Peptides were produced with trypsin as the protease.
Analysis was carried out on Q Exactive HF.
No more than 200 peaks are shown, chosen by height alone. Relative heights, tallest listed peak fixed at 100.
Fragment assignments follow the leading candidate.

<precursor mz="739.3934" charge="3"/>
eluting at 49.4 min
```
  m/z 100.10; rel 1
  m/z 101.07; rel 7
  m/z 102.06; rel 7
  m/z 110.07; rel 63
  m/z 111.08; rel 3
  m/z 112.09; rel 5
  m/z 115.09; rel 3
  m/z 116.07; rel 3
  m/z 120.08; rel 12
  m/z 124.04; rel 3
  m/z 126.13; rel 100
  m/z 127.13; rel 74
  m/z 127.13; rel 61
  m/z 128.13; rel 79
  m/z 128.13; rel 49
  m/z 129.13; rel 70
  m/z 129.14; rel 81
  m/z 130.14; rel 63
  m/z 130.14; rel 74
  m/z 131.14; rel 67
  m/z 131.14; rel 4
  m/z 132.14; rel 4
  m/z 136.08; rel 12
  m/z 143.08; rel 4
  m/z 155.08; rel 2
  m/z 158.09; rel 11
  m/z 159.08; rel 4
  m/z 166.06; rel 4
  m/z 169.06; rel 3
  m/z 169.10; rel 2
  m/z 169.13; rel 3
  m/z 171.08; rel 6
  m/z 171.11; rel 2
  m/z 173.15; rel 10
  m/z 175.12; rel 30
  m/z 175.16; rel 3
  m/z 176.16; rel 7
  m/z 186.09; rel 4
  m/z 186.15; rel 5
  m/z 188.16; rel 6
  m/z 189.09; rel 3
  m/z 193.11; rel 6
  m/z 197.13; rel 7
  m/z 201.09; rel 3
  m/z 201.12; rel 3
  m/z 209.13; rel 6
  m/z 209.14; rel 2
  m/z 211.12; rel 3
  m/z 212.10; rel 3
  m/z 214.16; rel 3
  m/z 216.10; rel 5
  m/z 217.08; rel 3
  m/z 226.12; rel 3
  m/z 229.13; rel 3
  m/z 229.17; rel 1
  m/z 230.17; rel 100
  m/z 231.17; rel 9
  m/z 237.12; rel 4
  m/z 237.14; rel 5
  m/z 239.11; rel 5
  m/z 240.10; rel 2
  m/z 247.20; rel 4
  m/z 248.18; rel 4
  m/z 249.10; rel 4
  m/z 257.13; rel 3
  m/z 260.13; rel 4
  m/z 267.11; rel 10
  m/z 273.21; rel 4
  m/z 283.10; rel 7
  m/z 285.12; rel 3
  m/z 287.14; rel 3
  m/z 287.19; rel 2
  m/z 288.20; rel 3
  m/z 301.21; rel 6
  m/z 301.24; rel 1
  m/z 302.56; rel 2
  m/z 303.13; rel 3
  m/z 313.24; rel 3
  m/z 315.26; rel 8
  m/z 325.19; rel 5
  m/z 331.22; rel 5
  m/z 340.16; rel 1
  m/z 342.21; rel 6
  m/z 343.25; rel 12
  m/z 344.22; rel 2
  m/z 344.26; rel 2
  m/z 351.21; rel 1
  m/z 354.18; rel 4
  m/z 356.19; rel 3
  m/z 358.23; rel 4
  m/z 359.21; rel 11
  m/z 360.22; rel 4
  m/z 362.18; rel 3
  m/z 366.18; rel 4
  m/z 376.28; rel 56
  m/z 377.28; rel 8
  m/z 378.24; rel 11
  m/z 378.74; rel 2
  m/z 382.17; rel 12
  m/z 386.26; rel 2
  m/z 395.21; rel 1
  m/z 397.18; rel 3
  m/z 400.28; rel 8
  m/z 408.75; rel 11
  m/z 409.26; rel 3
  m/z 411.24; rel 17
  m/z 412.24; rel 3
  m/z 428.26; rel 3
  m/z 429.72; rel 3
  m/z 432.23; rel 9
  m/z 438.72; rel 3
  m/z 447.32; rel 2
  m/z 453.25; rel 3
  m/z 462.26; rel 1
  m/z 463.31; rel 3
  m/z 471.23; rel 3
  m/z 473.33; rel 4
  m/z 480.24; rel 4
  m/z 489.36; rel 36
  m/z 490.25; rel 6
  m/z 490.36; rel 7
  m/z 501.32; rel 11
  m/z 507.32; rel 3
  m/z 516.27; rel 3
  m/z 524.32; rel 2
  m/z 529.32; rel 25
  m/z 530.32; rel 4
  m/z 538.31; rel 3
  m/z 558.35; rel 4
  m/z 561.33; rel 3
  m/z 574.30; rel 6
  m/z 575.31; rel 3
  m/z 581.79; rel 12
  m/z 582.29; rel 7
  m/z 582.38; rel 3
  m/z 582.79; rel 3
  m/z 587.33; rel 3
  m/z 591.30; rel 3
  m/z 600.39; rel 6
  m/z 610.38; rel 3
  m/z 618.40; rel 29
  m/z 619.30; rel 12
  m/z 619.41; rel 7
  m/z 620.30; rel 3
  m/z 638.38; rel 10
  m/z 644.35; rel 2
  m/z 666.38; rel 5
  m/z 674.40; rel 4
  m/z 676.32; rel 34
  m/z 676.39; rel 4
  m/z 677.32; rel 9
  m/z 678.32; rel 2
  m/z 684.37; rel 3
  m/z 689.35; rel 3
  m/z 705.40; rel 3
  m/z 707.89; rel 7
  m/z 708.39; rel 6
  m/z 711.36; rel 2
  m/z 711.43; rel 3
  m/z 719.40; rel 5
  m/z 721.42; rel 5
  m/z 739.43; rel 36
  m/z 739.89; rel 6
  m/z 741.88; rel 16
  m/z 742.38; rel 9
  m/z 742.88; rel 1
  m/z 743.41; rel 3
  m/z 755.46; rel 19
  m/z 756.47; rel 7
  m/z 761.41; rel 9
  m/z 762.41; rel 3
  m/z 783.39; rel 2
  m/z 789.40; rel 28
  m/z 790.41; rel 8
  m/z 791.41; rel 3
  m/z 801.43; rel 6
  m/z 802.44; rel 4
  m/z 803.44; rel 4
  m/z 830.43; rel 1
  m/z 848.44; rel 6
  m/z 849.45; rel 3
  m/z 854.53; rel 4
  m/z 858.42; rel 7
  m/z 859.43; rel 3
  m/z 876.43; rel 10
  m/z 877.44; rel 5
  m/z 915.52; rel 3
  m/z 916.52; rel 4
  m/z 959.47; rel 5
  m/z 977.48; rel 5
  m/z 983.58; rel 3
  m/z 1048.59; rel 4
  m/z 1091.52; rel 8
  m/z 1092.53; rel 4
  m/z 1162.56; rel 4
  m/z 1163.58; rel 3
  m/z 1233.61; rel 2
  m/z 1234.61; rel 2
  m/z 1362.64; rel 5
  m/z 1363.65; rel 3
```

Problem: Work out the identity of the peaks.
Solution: imm E at 102.06, imm H at 110.07, imm H iso1 at 111.08, reporter ion at 126.13, reporter ion at 127.13, reporter ion at 127.13, reporter ion at 128.13, reporter ion at 128.13, reporter ion at 129.13, reporter ion at 129.14, reporter ion at 130.14, reporter ion at 130.14, reporter ion at 131.14, reporter ion at 131.14, reporter ion iso1 at 132.14, intact tag at 230.17, intact tag iso1 at 231.17, internal NAA at 257.13, internal STN-H2O at 285.12, internal TNA at 287.14, internal STN at 303.13, a1 at 331.22, b1 at 359.21, internal EVH at 366.18, y1 at 376.28, y1 iso1 at 377.28, y4^2 at 378.24, y4^2 iso1 at 378.74, a2 at 462.26, y2 at 489.36, b2 at 490.25, y2 iso1 at 490.36, a3 at 591.30, y3-H2O at 600.39, y3 at 618.40, b3 at 619.30, y3 iso1 at 619.41, b3 iso1 at 620.30, b4 at 676.32, b4 iso1 at 677.32, y4 at 755.46, y4 iso1 at 756.47, a5 at 761.41, a5 iso1 at 762.41, b5 at 789.40, b5 iso1 at 790.41, b5 iso2 at 791.41, a6 at 848.44, a6 iso1 at 849.45, y5 at 854.53, b6-H2O at 858.42, b6-H2O iso1 at 859.43, b6 at 876.43, b6 iso1 at 877.44, b7-H2O at 959.47, b7 at 977.48, y6 at 983.58, b8 at 1091.52, b8 iso1 at 1092.53, b9 at 1162.56, b10 at 1233.61, b10 iso1 at 1234.61, b11 at 1362.64, b11 iso1 at 1363.65

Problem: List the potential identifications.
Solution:
#1 [TMT6plex]-EMEGISTNAAEVHEIK[TMT6plex] [99%]

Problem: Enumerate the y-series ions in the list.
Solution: y1, y2, y3, y4, y5 and y6.